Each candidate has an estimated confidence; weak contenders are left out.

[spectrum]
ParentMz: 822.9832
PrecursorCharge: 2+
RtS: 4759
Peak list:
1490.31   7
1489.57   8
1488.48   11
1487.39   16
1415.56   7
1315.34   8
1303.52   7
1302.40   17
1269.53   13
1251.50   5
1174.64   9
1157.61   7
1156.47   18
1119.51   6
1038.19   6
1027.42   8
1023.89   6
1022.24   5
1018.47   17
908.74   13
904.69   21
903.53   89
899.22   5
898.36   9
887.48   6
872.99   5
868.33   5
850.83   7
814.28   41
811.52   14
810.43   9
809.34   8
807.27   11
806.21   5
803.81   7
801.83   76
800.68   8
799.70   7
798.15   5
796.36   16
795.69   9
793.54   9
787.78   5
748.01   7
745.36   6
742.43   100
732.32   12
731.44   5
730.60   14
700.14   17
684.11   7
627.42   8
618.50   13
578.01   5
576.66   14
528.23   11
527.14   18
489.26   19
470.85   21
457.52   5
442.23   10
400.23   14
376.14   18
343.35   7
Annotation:
mz,ion
376.14,y1
489.26,y2
618.50,y3
903.53,y6
1018.47,y7
1174.64,y9
1302.40,y11
343.35,b1
400.23,b2
627.42,b5
742.43,b6
898.36,b8
1027.42,b9
1156.47,b10
1269.53,b11
1251.50,b11-H2O
814.28,precursor-H2O^2
899.22,b8 iso1
904.69,y6 iso1
1303.52,y11 iso1
Likeliest peptide: (tmt)-LGAGVDGVEEIK(tmt)
Estimated confidence: 99%
Alternatives: -
Molecular formula: C67[13C]8H127N15[15N]2O23; Bonds covered: 9 of 11; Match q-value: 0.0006; Measured neutral mass: 1643.952 Da; Order taken from the database: G4-V5, G7-V8

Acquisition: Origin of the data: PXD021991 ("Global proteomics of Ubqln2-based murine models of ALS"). The study covers Homo sapiens and Mus musculus. The study asks how loss or mutation of the proteasome shuttle UBQLN2, linked to familial ALS/FTD, changes the proteome of mouse neural tissue. This dataset is one TMT10-plex of hippocampus from Ubqln2 knockout and wild-type littermate male mice. It was split into 12 high-pH reversed-phase fractions, each analysed by SPS-MS3. Protein digestion was performed with trypsin. Fragmentation type: CID. Fragments were measured at unit resolution, so match them within 0.5 m/z.